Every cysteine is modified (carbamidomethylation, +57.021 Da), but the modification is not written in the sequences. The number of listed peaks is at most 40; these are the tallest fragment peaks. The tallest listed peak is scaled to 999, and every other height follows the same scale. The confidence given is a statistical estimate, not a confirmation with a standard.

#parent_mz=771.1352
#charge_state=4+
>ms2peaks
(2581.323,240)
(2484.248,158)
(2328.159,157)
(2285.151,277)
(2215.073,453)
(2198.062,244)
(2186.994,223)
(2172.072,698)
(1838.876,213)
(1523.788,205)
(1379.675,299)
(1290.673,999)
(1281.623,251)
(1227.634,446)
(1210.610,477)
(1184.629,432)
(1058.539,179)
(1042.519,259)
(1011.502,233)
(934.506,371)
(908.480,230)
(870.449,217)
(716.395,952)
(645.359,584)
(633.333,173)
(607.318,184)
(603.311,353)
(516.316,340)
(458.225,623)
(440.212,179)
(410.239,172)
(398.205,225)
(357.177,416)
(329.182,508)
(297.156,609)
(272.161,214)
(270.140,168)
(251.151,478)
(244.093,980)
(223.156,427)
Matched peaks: 244.093 is b3; 272.161 is internal GIT; 297.156 is internal PAQ; 329.182 is a4; 357.177 is b4; 398.205 is internal TPAQ; 410.239 is internal PAQI; 440.212 is b5-H2O; 458.225 is b5; 516.316 is y5; 645.359 is y6; 716.395 is y7; 1042.519 is y10-NH3; 1210.610 is y12-NH3; 1227.634 is y12; 2198.062 is y22-NH3; 2215.073 is y22; 2328.159 is y23
Ranking:
#1 DAGITPAQIGYVNAHGTSTPAGDK(carb)AEAQAVK, 0.40
#2 none of these, 0.60

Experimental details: Source species: Enterobacter cloacae. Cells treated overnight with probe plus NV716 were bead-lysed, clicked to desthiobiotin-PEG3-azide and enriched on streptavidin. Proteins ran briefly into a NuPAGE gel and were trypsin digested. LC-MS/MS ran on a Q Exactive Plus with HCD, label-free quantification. Recorded for this sample: strain: ATCC 23355; material: cell lysate; extract: streptavidin enrichment of click-labelled proteins. Protein digestion was performed with trypsin. Acquired on Q Exactive Plus. Charge deconvolution was applied to those fragments whose charge was readable.